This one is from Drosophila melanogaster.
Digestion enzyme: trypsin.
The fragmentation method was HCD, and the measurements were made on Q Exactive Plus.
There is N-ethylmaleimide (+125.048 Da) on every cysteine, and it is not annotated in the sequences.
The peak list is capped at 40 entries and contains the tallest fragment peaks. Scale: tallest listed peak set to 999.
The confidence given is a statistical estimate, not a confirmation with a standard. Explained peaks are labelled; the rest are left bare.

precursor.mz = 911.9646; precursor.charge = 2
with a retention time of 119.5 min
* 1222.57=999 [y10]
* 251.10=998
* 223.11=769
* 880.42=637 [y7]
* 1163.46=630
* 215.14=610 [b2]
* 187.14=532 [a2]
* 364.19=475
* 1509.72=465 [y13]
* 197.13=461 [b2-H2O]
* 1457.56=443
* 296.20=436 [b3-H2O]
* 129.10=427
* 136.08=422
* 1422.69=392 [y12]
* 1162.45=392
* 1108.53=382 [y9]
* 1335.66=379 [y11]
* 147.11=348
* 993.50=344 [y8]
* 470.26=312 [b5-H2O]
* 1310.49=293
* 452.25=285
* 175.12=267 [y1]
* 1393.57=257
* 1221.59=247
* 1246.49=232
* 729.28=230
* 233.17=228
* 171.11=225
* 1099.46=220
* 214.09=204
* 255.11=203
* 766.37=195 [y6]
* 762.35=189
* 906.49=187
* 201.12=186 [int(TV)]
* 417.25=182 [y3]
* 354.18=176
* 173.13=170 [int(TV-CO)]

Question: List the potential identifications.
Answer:
- ITVSSINDINSFN(+0.98)LER: high, 95%